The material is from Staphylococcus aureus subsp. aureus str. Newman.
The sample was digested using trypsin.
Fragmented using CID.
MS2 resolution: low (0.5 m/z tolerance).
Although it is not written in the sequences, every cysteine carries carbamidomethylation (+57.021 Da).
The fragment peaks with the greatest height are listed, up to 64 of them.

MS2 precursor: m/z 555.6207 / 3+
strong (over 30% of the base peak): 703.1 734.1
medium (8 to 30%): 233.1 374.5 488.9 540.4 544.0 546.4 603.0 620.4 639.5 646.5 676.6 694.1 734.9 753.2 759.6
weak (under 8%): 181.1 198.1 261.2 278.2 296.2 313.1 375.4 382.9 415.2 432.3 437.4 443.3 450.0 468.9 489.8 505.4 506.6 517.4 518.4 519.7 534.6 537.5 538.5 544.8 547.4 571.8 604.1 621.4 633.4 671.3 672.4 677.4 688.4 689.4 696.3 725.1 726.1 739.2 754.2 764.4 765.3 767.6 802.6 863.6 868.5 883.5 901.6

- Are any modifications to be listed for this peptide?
  Modifications to report: none.

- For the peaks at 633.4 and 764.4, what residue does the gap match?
  The step is 131.0; methionine (M) has residue mass 131.0 and matches it.

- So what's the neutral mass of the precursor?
  1663.840 Da, calculated as (m/z − 1.00728) × 3.

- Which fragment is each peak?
  y_6: 633.4
y_7 +M: 764.4
y_7 2+: 382.9
y_8 +V: 863.6
y_8 2+: 432.3
y_12 2+: 646.5
y_13 2+ +L: 703.1
y_14 2+ +L: 759.6
b_2 +FL: 261.2
b_7: 802.6
b_8 +V: 901.6
y_13-H2O 2+: 694.1
a_2: 233.1
b_3 or y_7-NH3 2+: 374.5
y_11 2+ or b_11 2+: 603.0
y_7 13C: 765.3

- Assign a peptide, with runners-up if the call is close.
  FLLSHGFVMDGEGKK
Confidence: 99%